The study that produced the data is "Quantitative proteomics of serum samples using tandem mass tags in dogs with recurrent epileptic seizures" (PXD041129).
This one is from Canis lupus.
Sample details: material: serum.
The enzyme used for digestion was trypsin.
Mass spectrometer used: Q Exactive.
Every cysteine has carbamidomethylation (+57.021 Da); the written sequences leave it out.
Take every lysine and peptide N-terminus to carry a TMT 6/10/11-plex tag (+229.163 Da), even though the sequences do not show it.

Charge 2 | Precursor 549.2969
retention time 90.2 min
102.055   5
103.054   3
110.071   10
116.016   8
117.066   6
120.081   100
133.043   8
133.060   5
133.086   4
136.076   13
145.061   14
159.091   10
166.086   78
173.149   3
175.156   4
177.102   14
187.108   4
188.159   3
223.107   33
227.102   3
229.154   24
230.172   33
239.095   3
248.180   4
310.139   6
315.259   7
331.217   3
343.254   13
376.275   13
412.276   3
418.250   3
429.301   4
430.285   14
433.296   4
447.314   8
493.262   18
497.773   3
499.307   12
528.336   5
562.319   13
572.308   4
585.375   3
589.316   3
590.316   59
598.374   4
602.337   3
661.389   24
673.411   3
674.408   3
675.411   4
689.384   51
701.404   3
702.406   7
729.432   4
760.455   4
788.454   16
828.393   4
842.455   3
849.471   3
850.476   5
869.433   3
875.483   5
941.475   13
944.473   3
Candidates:
1) LSCVVSGF: almost certain, 99%
Formula: C46[13C]4H81N10[15N]O14S
Precursor error: +0.3 ppm
Share of listed intensity explained: 66%
Bonds covered: 7 of 7
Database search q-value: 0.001
Neutral mass: 1096.579 Da
Peptide ends: one end was not made by the enzyme
Labelled peaks:
ion	m/z
internal-SG-CO	117.066
immonium F	120.081
immonium C(cam)	133.043
internal-SG	145.061
y1	166.086
internal-VS	187.108
y2	223.107
whole tag	230.172
y3	310.139
a1	315.259
b1	343.254
b2-H2O	412.276
b2	430.285
a3	562.319
b3-H2O	572.308
b3	590.316
a4	661.389
b4	689.384
a5	760.455
b5	788.454
b6	875.483